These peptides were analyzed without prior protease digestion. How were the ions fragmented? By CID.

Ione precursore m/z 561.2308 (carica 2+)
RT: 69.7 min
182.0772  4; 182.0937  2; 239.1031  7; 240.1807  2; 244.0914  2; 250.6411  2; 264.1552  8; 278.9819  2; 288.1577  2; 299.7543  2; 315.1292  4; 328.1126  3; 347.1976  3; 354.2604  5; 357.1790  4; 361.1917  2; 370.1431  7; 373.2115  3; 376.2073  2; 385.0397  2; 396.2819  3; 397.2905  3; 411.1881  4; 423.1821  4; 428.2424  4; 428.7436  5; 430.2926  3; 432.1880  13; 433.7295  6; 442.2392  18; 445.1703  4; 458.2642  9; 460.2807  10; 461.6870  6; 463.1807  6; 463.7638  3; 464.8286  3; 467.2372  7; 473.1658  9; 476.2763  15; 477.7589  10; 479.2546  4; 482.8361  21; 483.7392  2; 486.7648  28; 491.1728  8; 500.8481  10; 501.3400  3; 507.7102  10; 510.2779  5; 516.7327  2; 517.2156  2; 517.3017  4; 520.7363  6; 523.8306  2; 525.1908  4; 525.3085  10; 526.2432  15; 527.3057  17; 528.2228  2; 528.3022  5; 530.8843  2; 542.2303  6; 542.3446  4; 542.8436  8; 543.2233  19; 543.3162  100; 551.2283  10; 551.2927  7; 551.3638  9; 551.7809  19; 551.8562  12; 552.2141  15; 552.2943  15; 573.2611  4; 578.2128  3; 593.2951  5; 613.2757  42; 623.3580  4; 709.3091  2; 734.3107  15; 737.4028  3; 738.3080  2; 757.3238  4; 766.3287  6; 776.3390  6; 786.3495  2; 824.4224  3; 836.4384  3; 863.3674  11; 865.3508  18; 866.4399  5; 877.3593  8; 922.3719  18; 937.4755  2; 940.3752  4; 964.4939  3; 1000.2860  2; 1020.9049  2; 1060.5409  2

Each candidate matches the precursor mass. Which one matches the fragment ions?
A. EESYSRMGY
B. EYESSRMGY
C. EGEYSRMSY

A: EESYSRMGY.

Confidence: confident
Fragment matches: 239.10 y2 | 328.11 b3-H2O | 370.14 y3 | 423.18 y7-H2O²⁺ | 432.19 y7²⁺ | 461.69 b8-H2O²⁺ | 491.17 b4-H2O | 526.24 y4 | 578.21 b5-H2O | 613.28 y5 | 734.31 b6-H2O | 776.34 y6 | 863.37 y7 | 865.35 b7-H2O | 922.37 b8-H2O | 940.38 b8